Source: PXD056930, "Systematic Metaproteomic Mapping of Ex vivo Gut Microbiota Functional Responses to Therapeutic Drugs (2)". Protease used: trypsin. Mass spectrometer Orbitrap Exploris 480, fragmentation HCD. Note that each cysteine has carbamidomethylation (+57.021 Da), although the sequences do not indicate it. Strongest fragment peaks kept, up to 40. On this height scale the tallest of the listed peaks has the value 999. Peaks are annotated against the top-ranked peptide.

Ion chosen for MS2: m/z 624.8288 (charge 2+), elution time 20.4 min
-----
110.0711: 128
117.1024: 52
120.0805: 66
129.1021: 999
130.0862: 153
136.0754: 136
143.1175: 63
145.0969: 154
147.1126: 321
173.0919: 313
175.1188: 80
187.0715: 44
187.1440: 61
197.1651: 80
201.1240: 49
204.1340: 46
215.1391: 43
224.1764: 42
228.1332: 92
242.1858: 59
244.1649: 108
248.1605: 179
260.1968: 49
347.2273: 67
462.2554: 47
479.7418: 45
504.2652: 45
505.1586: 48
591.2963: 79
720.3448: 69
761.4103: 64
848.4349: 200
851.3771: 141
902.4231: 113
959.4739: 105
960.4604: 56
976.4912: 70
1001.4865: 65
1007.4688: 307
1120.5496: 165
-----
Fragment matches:
mz,ion
147.11,y1
248.16,y2
347.23,y3
462.26,y4
591.30,y5
720.34,y6
851.38,y7
1007.47,y9
1120.55,y10
242.19,b2
902.42,b8
1001.49,b9
129.10,y1-H2O
130.09,y1-NH3
224.18,b2-H2O
505.16,int MEED
Plausible peptides:
- KLGVMEEDVTK 99%
PTMs: none | Calculated monoisotopic mass: 1247.6431 Da | Error: -0.1 ppm | Matched intensity: 57% | Bond coverage: 9 of 10 | Order not shown by the fragments: G3-V4